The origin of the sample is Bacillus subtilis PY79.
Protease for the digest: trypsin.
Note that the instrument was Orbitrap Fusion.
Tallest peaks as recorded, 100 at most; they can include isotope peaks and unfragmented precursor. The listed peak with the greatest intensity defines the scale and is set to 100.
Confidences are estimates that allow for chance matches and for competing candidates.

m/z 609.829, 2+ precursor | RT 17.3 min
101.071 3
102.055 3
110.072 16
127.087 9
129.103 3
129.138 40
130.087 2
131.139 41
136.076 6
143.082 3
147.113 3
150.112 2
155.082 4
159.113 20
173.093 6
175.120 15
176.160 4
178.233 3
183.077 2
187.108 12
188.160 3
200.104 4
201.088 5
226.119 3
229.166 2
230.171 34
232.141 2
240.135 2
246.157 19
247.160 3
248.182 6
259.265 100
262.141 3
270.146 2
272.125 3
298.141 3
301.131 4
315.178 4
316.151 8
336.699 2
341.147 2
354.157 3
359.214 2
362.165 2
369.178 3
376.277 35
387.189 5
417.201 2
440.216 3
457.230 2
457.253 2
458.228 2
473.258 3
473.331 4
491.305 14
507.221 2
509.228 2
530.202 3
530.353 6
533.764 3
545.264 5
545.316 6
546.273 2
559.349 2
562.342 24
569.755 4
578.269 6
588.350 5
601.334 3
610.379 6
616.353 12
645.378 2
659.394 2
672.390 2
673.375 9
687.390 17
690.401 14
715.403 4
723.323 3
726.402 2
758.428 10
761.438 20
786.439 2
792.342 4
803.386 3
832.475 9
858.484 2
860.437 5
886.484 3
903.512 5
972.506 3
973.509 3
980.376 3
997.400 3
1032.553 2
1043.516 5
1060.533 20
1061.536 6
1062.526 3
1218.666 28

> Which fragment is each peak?
y1 +K[TMT6plex] at 376.277, y2 +D at 491.305, y3 +A at 562.342, y4 +Q at 690.401, y5 +A at 761.438, y6 +A at 832.475, y7 +A at 903.512, y8 +E at 1032.553, b2 +SV at 187.108, b3 +E at 316.151, b4 +A at 387.189, y3-NH3 at 545.316, y4-H2O at 672.390, y4-NH3 at 673.375, y7-NH3 at 886.484, b3-H2O at 298.141, b4-H2O at 369.178, b5-H2O at 440.216, a2 at 159.113, internal EAA at 272.125, imm Q at 101.071, imm E at 102.055, whole tag at 230.171, reporter at 129.138, reporter at 131.139

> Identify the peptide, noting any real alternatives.
SVEAAAQADK[TMT6plex] (almost certain)

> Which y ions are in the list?
y1, y2, y3, y4, y5, y6, y7 and y8.

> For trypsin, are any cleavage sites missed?
Count: 0.